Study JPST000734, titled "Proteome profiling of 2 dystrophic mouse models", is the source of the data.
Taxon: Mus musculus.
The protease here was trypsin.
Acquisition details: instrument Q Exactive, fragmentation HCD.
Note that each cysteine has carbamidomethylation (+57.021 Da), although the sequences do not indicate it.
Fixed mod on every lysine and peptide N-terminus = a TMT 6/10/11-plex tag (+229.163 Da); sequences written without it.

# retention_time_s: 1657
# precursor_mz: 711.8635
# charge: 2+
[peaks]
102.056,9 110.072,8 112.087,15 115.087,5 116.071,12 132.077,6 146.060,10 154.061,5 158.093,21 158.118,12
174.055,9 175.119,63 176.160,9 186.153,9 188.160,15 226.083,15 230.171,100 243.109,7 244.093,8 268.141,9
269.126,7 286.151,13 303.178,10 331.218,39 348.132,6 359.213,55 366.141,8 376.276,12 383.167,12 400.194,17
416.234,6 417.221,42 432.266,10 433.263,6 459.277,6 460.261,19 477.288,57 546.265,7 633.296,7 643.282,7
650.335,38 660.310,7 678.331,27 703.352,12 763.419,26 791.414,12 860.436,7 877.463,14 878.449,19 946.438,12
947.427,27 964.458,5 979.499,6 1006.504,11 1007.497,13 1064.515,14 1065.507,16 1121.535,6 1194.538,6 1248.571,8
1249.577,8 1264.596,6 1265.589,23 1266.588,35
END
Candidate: ETW[+3.9949]LNENQR [0.90]
Modifications: oxidation to kynurenine on W3
Elemental formula: C57[13C]4H96N17[15N]O21
Share of listed intensity explained: 57%
Bond coverage: 8 of 8
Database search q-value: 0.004
Precursor neutral mass: 1421.712 Da
Fragment assignments:
175.119: y_1
303.178: y_2
417.221: y_3
546.265: y_4
660.310: y_5
1064.515: y_8
359.213: b_1
460.261: b_2
650.335: b_3
763.419: b_4
877.463: b_5
1006.504: b_6
158.093: y_1-NH3
286.151: y_2-NH3
400.194: y_3-NH3
643.282: y_5-NH3
946.438: y_7-NH3
860.436: b_5-NH3
331.218: a_1
432.266: a_2
703.352: p-NH3++
226.083: internal NE-H2O
243.109: internal NQ
244.093: internal NE
102.056: imm. E
112.087: imm. R-NH3
230.171: tag ion